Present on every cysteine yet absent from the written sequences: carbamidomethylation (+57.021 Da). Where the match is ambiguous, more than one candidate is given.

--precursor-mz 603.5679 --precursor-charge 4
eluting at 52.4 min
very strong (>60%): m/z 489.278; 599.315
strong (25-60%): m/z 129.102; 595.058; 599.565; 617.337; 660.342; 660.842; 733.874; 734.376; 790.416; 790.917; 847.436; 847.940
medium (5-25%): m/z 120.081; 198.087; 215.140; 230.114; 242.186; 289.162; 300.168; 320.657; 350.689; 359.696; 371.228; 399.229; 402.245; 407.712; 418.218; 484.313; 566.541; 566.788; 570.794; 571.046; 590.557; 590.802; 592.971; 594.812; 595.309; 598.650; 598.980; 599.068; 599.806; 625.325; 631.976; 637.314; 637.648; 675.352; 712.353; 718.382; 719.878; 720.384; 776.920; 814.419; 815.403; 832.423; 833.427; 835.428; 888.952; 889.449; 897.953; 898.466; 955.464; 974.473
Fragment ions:
immonium F: 120.081
TQ internal: 230.114
b2: 242.186
y2: 289.162
y5-H2O^2+: 300.168
y6-H2O^2+: 350.689
y6^2+: 359.696
b3: 371.228
y3: 402.245
y7-H2O^2+: 407.712
b4: 484.313
y4: 489.278
b15^3+: 598.980
parent-H2O^4+: 599.068
parent-NH3^4+: 599.315
parent-NH3^4+ 13C: 599.565
y5: 617.337
b11^2+: 660.342
b11^2+ 13C: 660.842
y6: 718.382
b12^2+: 733.874
b12^2+ 13C: 734.376
b13^2+: 790.416
b13^2+ 13C: 790.917
y7-H2O: 814.419
y7-NH3: 815.403
y7: 832.423
b14^2+: 847.436
b14^2+ 13C: 847.940
b15-H2O^2+: 888.952
b15-NH3^2+: 889.449
b15^2+: 897.953
y16-H2O^2+: 955.464
Putative IDs:
* IKELPEWSHQAFLNTQSLNR 99%
Modifications: none; Precursor mass error: +1.3 ppm; Intensity explained: 69%; Backbone bonds with an ion: 11 of 19; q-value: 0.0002; Protein match: Pre-mRNA-splicing factor brr2 (brr2, Q9UT24); Measured neutral mass: 2410.242 Da; Order not shown by the fragments: I1-K2, P5-A11, N19-R20

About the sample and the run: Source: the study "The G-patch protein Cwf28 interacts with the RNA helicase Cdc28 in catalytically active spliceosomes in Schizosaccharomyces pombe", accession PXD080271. Biological source: Schizosaccharomyces pombe. Sample conditions: strain: h- cwf28-TAP::KanMX4; genotype: Cwf28 C-terminally TAP-tagged; material: tandem affinity purification eluate from cells; treatment: bait: Cwf28-TAP; medium: YE + 5S, 32 °C; extract: tandem affinity purification, tryptic digest. The protein sample was treated with trypsin for digestion. Mass spectrometer LTQ Orbitrap Elite, fragmentation HCD.